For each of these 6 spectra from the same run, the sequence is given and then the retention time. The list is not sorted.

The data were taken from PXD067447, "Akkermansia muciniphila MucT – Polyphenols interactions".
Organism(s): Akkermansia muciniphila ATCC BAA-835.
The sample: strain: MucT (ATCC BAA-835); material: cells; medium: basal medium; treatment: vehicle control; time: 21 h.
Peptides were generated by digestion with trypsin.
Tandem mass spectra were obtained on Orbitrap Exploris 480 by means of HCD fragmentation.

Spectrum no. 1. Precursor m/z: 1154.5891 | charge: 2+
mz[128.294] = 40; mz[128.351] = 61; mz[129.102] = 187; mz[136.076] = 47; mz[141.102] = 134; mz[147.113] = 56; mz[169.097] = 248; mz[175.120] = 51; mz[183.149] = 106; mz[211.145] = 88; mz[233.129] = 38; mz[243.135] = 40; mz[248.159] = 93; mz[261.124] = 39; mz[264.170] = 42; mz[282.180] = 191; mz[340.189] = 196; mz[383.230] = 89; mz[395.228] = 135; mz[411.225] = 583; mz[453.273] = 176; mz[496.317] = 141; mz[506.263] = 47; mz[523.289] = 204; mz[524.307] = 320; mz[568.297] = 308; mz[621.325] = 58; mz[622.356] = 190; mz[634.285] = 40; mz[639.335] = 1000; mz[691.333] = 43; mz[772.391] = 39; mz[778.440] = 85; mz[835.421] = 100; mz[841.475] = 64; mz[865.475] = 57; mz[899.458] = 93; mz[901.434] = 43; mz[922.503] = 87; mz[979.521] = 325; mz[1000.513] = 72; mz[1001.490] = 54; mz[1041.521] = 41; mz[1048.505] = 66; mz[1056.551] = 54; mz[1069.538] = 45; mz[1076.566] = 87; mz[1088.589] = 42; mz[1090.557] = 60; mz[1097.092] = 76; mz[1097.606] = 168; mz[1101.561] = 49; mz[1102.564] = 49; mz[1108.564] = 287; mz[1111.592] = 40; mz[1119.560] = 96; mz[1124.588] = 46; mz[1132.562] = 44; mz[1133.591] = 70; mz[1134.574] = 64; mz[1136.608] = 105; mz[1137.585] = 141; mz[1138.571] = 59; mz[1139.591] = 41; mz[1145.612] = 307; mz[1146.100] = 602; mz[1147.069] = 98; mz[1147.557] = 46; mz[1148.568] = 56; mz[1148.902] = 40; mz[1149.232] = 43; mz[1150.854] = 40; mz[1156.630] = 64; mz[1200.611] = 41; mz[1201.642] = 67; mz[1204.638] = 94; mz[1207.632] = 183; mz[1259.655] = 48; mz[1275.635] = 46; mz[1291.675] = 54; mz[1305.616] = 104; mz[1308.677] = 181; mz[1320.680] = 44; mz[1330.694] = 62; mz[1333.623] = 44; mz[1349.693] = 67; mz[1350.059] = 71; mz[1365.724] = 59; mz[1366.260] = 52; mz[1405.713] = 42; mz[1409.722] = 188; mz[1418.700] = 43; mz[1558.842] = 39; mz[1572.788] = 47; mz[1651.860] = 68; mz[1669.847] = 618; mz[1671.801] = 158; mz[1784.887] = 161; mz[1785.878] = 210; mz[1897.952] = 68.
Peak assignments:
m/z 147.113: y1+ +K
m/z 248.159: y2+ +T
m/z 395.228: y3+ +F
m/z 523.289: y4+ +Q
m/z 622.356: y5+ +V
m/z 778.440: y7+ +GV
m/z 865.475: y8+ +S
m/z 922.503: y9+ +G
m/z 979.521: y10+ +G
m/z 1108.564: y11+ +E
m/z 1207.632: y12+ +V
m/z 1308.677: y13+ +T
m/z 1409.722: y14+ +T
m/z 1572.788: y15+ +Y
m/z 1669.847: y16+ +P
m/z 835.421: y16++
m/z 1784.887: y17+ +D
m/z 1897.952: y18+ +L
m/z 169.097: b2+ +AP
m/z 282.180: b3+ +I
m/z 411.225: b4+ +E
m/z 524.307: b5+ +L
m/z 639.335: b6+ +D
m/z 899.458: b8+ +PY
m/z 1000.513: b9+ +T
m/z 1101.561: b10+ +T
m/z 1200.611: b11+ +V
m/z 1785.878: b18+
m/z 129.102: y1-H2O+
m/z 506.263: y4-NH3+
m/z 1090.557: y11-H2O+
m/z 264.170: b3-H2O+
m/z 621.325: b6-H2O+
m/z 141.102: a2+
m/z 383.230: a4+
m/z 183.149: int PI-CO
m/z 211.145: int PI
m/z 233.129: int PY-CO
m/z 243.135: int IE
m/z 261.124: int PY
m/z 340.189: int PIE
m/z 453.273: int PIEL
m/z 568.297: int PIELD
m/z 691.333: int PYTTVE
m/z 136.076: Imm-Y
m/z 1102.564: b10+ 13C
Sequences that fit: {"APIELDPYTTVEGGSGVVQFTK": "secure"}
Retention time: 36.3 min

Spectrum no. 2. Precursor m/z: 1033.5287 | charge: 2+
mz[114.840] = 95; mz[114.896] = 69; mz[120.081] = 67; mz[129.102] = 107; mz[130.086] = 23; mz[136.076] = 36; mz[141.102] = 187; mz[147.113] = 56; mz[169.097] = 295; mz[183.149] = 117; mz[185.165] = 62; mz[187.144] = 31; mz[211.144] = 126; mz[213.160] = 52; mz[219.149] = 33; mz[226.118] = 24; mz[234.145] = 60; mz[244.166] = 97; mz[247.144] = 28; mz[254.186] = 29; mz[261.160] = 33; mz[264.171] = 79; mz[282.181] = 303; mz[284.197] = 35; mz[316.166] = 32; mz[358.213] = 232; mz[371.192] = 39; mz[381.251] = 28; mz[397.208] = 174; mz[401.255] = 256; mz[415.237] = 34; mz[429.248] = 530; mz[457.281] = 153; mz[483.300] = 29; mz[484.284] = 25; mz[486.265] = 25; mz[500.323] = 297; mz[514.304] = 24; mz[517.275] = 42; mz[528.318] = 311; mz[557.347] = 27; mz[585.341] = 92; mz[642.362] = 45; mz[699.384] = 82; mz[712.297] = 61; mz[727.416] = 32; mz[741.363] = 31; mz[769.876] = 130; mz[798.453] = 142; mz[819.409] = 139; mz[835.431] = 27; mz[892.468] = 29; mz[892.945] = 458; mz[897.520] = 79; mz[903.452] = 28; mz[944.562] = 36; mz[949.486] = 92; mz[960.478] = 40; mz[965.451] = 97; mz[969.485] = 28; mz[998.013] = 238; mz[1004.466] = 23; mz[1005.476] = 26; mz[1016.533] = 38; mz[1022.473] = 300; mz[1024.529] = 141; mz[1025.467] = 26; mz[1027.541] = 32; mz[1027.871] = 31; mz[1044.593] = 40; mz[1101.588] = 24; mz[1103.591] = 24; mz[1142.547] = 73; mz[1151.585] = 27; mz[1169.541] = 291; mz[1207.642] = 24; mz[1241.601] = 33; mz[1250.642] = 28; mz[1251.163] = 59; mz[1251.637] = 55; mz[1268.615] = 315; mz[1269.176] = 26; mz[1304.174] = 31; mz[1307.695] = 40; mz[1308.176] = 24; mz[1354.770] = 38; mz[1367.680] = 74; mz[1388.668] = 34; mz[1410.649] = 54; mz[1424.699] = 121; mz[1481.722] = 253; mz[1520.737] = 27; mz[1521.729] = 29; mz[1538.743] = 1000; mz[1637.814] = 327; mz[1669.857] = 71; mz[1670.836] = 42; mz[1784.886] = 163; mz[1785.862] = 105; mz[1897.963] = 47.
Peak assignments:
m/z 147.113: y1+ +K
m/z 234.145: y2+ +S
m/z 397.208: y3+ +Y
m/z 712.297: y6+ +PCD
m/z 965.451: y8+ +PR
m/z 1022.473: y9+ +G
m/z 1169.541: y10+ +F
m/z 1268.615: y11+ +V
m/z 1367.680: y12+ +V
m/z 1424.699: y13+ +G
m/z 1481.722: y14+ +G
m/z 741.363: y14++
m/z 1538.743: y15+ +G
m/z 769.876: y15++
m/z 1637.814: y16+ +V
m/z 819.409: y16++
m/z 1784.886: y17+ +F
m/z 892.945: y17++
m/z 1897.963: y18+ +I
m/z 949.486: y18++
m/z 998.013: y19++ +P
m/z 169.097: b2+ +AP
m/z 282.181: b3+ +I
m/z 429.248: b4+ +F
m/z 528.318: b5+ +V
m/z 585.341: b6+ +G
m/z 642.362: b7+ +G
m/z 699.384: b8+ +G
m/z 798.453: b9+ +V
m/z 897.520: b10+ +V
m/z 1044.593: b11+ +F
m/z 1354.770: b14+ +GPR
m/z 1669.857: b17+ +PCD
m/z 835.431: b17++
m/z 960.478: b19++ +YS
m/z 129.102: y1-H2O+
m/z 130.086: y1-NH3+
m/z 1004.466: y9-H2O+
m/z 1520.737: y15-H2O+
m/z 1521.729: y15-NH3+
m/z 264.171: b3-H2O+
m/z 141.102: a2+
m/z 254.186: a3+
m/z 401.255: a4+
m/z 500.323: a5+
m/z 557.347: a6+
m/z 1024.529: prec-H2O++
m/z 183.149: int PI-CO
m/z 211.144: int PI
m/z 219.149: int FV-CO
m/z 247.144: int FV
m/z 261.160: int IF
m/z 358.213: int PIF
m/z 457.281: int PIFV
m/z 514.304: int PIFVG
m/z 120.081: Imm-F
m/z 136.076: Imm-Y
m/z 1005.476: y9-H2O+ 13C
Sequences that fit: {"APIFVGGGVVFGPRPCDYSK": "secure"}
Retention time: 33.7 min

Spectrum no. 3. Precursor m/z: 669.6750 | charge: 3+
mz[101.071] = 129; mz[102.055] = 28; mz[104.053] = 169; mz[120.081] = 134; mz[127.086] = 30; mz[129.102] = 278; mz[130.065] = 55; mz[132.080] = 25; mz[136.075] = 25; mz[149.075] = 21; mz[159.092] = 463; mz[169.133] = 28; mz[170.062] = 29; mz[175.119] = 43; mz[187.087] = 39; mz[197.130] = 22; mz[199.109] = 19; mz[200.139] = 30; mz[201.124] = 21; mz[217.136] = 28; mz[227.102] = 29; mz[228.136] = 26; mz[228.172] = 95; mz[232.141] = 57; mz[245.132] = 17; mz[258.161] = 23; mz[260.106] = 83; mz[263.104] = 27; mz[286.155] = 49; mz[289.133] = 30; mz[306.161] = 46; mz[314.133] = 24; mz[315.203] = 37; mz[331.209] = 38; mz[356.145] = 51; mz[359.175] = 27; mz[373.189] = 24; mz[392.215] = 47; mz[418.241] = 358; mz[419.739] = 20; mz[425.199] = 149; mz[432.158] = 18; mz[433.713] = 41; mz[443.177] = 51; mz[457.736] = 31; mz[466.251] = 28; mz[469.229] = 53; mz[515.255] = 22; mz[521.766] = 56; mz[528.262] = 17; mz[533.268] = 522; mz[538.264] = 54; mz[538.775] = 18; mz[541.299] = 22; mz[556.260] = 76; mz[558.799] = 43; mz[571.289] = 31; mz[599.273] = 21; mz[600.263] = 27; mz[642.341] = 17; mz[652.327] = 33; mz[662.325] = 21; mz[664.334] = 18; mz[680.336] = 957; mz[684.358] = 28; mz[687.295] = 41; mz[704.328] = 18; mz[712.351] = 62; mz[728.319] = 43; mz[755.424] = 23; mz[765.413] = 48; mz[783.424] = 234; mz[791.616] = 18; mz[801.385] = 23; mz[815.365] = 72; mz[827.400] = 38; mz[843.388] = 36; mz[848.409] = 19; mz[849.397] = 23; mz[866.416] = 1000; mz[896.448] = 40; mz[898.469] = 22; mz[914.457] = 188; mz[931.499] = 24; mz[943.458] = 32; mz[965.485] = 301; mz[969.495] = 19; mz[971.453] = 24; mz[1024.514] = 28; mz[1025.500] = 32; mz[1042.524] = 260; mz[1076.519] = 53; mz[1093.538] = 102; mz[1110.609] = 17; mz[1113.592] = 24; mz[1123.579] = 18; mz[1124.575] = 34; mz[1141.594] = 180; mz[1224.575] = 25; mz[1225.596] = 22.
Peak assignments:
m/z 175.119: y1+ +R
m/z 232.141: y2+ +G
m/z 331.209: y3+ +V
m/z 418.241: y4+ +S
m/z 533.268: y5+ +D
m/z 680.336: y6+ +F
m/z 866.416: y7+ +W
m/z 433.713: y7++
m/z 965.485: y8+ +V
m/z 1093.538: y9+ +Q
m/z 1224.575: y10+ +M
m/z 228.172: b2+ +VK
m/z 315.203: b3+ +S
m/z 541.299: b5+ +PE
m/z 783.424: b7+ +EL
m/z 392.215: b7++
m/z 914.457: b8+ +M
m/z 457.736: b8++
m/z 1042.524: b9+ +Q
m/z 521.766: b9++
m/z 1141.594: b10+ +V
m/z 664.334: b11++ +W
m/z 515.255: y5-H2O+
m/z 662.325: y6-H2O+
m/z 848.409: y7-H2O+
m/z 849.397: y7-NH3+
m/z 425.199: y7-NH3++
m/z 1076.519: y9-NH3+
m/z 538.264: y9-H2O++
m/z 652.327: b6-H2O+
m/z 765.413: b7-H2O+
m/z 896.448: b8-H2O+
m/z 1024.514: b9-H2O+
m/z 1025.500: b9-NH3+
m/z 1123.579: b10-H2O+
m/z 1124.575: b10-NH3+
m/z 1113.592: a10+
m/z 199.109: int PE-CO
m/z 200.139: int QV-CO
m/z 217.136: int LM-CO
m/z 227.102: int PE
m/z 228.136: int QV
m/z 245.132: int LM
m/z 258.161: int VW-CO
m/z 260.106: int MQ
m/z 263.104: int FD
m/z 286.155: int VW
m/z 314.133: int SPE
m/z 356.145: int PEE
m/z 359.175: int MQV
m/z 373.189: int LMQ
m/z 443.177: int SPEE
m/z 469.229: int PEEL
m/z 101.071: Imm-Q
m/z 102.055: Imm-E
m/z 104.053: Imm-M
m/z 120.081: Imm-F
m/z 159.092: Imm-W
Sequences that fit: {"VKSPEELMQVWFDSVGR": "secure"}
Retention time: 49.5 min

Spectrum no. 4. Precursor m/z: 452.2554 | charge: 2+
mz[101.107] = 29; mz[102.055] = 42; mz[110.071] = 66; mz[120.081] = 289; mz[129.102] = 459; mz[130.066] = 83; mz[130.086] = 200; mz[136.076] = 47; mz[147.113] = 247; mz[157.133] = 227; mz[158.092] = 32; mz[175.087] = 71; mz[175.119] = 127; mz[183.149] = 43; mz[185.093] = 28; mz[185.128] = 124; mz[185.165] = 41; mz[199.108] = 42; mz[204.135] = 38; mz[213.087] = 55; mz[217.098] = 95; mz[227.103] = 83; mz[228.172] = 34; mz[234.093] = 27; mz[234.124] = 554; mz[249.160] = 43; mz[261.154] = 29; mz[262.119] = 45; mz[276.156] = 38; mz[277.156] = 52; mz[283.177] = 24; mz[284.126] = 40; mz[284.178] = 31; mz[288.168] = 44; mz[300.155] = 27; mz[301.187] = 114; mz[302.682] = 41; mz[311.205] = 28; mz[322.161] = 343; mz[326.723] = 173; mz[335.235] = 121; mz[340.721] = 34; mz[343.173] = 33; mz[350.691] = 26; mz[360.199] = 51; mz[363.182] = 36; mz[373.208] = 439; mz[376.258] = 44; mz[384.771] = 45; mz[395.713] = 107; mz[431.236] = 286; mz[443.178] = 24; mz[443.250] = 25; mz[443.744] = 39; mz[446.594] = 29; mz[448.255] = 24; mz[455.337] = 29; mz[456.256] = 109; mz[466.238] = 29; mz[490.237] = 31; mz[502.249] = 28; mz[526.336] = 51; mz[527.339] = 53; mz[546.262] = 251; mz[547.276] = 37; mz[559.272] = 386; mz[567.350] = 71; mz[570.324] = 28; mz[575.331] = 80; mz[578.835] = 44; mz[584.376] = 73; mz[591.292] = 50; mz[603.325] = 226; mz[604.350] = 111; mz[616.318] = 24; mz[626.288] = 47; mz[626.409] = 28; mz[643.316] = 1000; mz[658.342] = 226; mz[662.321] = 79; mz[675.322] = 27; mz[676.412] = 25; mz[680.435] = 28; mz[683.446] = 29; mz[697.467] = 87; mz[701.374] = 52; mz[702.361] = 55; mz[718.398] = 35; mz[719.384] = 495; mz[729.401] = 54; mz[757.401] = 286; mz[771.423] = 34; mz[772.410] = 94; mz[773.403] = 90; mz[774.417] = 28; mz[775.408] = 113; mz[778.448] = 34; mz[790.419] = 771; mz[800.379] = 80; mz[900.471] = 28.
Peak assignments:
m/z 147.113: y1+ +K
m/z 204.135: y2+ +G
m/z 301.187: y3+ +P
m/z 448.255: y4+ +F
m/z 302.682: y5++ +R
m/z 719.384: y6+ +D
m/z 360.199: y6++
m/z 790.419: y7+ +A
m/z 395.713: y7++
m/z 185.128: b2+ +LA
m/z 300.155: b3+ +D
m/z 456.256: b4+ +R
m/z 603.325: b5+ +F
m/z 350.691: b6++ +P
m/z 757.401: b7+ +G
m/z 129.102: y1-H2O+
m/z 130.086: y1-NH3+
m/z 283.177: y3-H2O+
m/z 701.374: y6-H2O+
m/z 702.361: y6-NH3+
m/z 772.410: y7-H2O+
m/z 157.133: a2+
m/z 575.331: a5+
m/z 729.401: a7+
m/z 443.250: prec-H2O++
m/z 443.744: prec-NH3++
m/z 343.173: int ADR
m/z 101.107: Imm-K
m/z 120.081: Imm-F
Sequences that fit: {"LADRFPGK": "secure"}
Probable second peptide in the scan: KVKVEIVGEPEK/3 at m/z 452.27, with b2+ 228.172, y2+ 276.156, y3+ 373.208, b4+ 455.337, y4+ 502.249, y5+ 559.272, b5+ 584.376, y6+ 658.342, y7+ 771.423, y8+ 900.471
Retention time: 12.1 min

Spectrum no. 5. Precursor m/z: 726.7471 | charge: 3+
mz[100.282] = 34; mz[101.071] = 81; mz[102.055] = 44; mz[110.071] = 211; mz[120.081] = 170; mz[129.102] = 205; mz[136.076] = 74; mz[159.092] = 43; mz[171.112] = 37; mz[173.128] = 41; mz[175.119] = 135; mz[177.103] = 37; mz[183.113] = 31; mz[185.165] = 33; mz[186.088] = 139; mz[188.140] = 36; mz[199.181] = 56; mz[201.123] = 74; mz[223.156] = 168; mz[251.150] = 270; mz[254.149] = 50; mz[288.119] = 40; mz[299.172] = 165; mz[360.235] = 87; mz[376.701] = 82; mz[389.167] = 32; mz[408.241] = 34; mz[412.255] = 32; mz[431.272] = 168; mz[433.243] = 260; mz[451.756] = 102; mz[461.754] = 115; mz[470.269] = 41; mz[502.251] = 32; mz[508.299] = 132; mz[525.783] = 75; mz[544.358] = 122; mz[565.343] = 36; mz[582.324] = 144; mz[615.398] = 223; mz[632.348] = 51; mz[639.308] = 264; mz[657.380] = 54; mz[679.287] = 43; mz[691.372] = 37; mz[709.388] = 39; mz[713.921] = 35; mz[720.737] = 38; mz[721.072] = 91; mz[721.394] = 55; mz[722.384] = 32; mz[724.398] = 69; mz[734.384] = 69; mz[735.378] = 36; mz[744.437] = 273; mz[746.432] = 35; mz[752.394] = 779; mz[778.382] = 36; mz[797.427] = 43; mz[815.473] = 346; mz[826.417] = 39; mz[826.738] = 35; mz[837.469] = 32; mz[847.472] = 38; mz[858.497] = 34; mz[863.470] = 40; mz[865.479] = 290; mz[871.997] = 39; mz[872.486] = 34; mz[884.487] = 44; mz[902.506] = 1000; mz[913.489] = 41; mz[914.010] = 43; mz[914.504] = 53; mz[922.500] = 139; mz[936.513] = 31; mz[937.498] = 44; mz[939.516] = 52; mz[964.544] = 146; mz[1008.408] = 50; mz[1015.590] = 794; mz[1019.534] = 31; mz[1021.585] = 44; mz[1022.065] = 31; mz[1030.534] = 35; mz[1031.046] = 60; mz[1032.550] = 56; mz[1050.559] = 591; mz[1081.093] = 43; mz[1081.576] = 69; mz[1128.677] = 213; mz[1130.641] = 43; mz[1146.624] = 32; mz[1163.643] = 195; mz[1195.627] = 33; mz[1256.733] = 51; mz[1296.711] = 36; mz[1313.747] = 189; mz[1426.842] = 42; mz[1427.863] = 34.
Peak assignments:
m/z 175.119: y1+ +R
m/z 360.235: y3+ +GK
m/z 431.272: y4+ +A
m/z 544.358: y5+ +I
m/z 615.398: y6+ +A
m/z 744.437: y7+ +E
m/z 815.473: y8+ +A
m/z 408.241: y8++
m/z 902.506: y9+ +S
m/z 451.756: y9++
m/z 1015.590: y10+ +L
m/z 508.299: y10++
m/z 1128.677: y11+ +I
m/z 1256.733: y12+ +Q
m/z 1313.747: y13+ +G
m/z 657.380: y13++
m/z 1426.842: y14+ +I
m/z 713.921: y14++
m/z 964.544: y19++
m/z 251.150: b2+ +HL
m/z 639.308: b6+
m/z 752.394: b7+ +I
m/z 376.701: b7++
m/z 865.479: b8+ +I
m/z 433.243: b8++
m/z 922.500: b9+ +G
m/z 461.754: b9++
m/z 1050.559: b10+ +Q
m/z 525.783: b10++
m/z 1163.643: b11+ +I
m/z 582.324: b11++
m/z 884.487: y9-H2O+
m/z 734.384: b7-H2O+
m/z 847.472: b8-H2O+
m/z 1032.550: b10-H2O+
m/z 1146.624: b11-NH3+
m/z 709.388: b14-NH3++
m/z 223.156: a2+
m/z 724.398: a7+
m/z 720.737: prec-H2O+++
m/z 721.072: prec-NH3+++
m/z 171.112: int IG
m/z 173.128: int LS-CO
m/z 183.113: int LS-H2O
m/z 186.088: int GQ
m/z 201.123: int LS
m/z 288.119: int TGE
m/z 299.172: int IGQ
m/z 389.167: int TTGE
m/z 412.255: int IIGQ
m/z 101.071: Imm-Q
m/z 102.055: Imm-E
m/z 110.071: Imm-H
Sequences that fit: {"HLTTGEIIGQILSAEAIAGKR": "secure"}
Retention time: 42.2 min

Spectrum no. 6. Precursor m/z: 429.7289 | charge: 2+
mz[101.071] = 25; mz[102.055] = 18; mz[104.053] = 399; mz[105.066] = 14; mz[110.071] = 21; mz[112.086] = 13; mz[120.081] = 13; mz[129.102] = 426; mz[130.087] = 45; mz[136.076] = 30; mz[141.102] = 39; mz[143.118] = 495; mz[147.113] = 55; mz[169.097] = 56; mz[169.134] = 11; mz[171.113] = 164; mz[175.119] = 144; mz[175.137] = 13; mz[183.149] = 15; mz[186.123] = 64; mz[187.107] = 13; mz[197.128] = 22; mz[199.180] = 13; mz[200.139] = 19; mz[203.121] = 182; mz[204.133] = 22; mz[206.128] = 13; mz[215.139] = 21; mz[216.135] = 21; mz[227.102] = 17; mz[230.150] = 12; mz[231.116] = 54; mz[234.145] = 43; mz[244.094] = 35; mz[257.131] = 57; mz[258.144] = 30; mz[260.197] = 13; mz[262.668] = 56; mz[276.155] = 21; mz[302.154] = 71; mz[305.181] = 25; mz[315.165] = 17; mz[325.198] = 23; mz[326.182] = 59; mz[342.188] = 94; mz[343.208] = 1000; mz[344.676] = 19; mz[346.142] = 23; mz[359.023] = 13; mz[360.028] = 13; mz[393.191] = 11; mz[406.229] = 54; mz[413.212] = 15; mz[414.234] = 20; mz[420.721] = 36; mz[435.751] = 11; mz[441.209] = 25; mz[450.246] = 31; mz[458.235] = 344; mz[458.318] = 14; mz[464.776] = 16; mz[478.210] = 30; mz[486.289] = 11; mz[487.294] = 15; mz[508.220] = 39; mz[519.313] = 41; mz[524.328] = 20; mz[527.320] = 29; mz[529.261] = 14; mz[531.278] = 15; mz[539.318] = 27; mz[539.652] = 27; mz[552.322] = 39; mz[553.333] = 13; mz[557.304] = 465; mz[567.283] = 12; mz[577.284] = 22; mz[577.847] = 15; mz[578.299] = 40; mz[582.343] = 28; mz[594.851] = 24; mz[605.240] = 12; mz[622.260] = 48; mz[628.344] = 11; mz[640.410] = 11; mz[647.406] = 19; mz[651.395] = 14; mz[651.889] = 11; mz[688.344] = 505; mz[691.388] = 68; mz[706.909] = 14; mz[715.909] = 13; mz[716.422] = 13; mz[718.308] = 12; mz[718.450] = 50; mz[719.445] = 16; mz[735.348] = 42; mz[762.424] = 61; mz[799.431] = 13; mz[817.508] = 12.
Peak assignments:
m/z 175.119: y1+ +R
m/z 343.208: y3+ +PA
m/z 458.235: y4+ +D
m/z 557.304: y5+ +V
m/z 688.344: y6+ +M
m/z 344.676: y6++
m/z 171.113: b2+ +GL
m/z 302.154: b3+ +M
m/z 325.198: y3-H2O+
m/z 326.182: y3-NH3+
m/z 441.209: y4-NH3+
m/z 143.118: a2+
m/z 420.721: prec-H2O++
m/z 141.102: int PA-CO
m/z 169.097: int PA
m/z 203.121: int MV-CO
m/z 231.116: int MV
m/z 346.142: int MVD
m/z 104.053: Imm-M
m/z 112.086: Imm-R-NH3
Sequences that fit: {"GLMVDPAR": "secure"}
Probable second peptide in the scan: VGKELKDQVAKLTASK/4 at m/z 429.51, with y1+ 147.113, y2+ 234.145, y3+ 305.181, y4+ 406.229, b4+ 414.234, y5+ 519.313, b5+ 527.320, y6+ 647.406, y7+ 718.450, y8+ 817.508
Retention time: 18.3 min